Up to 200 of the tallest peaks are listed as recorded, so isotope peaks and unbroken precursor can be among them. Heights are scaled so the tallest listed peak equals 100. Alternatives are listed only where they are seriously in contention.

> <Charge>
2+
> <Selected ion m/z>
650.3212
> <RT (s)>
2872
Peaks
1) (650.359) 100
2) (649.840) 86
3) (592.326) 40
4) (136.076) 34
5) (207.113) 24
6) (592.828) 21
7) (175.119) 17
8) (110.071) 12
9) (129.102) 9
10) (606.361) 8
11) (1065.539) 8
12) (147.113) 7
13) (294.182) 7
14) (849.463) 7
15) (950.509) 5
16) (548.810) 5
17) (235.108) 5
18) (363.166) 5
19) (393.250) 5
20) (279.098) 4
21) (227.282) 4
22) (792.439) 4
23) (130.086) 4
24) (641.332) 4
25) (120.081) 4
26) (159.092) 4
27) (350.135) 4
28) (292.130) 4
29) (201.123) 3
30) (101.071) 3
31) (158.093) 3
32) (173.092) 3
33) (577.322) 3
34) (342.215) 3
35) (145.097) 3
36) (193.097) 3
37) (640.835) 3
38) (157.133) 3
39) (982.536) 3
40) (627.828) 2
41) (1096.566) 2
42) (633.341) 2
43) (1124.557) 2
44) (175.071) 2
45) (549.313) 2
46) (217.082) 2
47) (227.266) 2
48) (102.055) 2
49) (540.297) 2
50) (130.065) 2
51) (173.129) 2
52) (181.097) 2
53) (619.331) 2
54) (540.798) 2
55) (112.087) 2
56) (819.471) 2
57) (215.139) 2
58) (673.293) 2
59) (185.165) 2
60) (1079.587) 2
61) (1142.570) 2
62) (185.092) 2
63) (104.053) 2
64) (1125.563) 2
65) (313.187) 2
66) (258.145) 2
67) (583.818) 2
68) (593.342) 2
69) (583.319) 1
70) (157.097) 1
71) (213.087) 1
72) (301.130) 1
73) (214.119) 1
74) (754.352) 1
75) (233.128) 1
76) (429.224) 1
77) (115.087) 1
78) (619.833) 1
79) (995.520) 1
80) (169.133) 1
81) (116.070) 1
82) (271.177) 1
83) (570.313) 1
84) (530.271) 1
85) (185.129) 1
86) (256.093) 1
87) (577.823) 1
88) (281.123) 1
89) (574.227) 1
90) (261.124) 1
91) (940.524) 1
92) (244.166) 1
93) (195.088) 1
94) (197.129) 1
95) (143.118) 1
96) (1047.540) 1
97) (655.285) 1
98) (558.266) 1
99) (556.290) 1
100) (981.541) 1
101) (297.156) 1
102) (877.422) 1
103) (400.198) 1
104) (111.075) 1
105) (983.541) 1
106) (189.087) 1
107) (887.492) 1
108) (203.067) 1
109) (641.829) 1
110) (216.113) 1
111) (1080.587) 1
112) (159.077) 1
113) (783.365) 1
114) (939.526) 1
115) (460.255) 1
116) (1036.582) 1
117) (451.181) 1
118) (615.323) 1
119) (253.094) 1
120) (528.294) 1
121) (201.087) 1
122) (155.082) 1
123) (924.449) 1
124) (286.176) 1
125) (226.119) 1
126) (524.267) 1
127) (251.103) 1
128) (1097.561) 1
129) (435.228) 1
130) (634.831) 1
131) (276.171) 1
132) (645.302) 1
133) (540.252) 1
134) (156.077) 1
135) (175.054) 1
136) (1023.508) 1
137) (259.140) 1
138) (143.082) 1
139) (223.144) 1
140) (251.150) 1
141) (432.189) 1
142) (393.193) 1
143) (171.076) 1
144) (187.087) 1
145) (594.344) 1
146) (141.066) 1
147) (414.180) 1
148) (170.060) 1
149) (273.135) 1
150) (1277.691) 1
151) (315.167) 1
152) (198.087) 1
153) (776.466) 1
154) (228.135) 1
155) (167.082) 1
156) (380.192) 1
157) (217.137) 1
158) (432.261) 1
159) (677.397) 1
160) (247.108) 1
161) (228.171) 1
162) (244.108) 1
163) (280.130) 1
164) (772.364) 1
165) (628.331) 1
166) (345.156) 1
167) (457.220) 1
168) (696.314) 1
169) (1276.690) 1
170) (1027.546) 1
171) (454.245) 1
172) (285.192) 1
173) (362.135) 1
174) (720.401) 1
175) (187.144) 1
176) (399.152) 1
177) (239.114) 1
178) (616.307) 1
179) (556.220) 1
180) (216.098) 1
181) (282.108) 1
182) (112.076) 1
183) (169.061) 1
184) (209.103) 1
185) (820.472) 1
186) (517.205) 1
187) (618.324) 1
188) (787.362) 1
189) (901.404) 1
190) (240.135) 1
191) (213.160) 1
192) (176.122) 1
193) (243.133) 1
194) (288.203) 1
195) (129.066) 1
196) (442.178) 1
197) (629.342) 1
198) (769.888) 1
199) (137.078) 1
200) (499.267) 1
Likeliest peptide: AYDTGWGGVVFK
Probability correct: 0.99
Modifications: none | Calculated monoisotopic mass: 1298.6295 Da | Precursor error: -1.3 ppm | Matched intensity: 23% | Backbone bonds with an ion: 8 of 11
Peak labels:
  120.081 imm. F
  129.102 y1-H2O
  130.086 y1-NH3
  136.076 imm. Y
  137.078 imm. Y M+1
  147.113 y1
  159.092 imm. W
  207.113 a2
  214.119 internal GGV
  235.108 b2
  276.171 y2-H2O
  294.182 y2
  301.130 internal GWG
  313.187 internal GGVV
  345.156 internal TGW
  350.135 b3
  393.250 y3
  400.198 internal WGGV
  451.181 b4
  524.267 y10-H2O²⁺
  606.361 y6
  792.439 y7
  849.463 y8
  950.509 y9
  1065.539 y10

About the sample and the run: Cleavage enzyme: trypsin. Fragmented using HCD.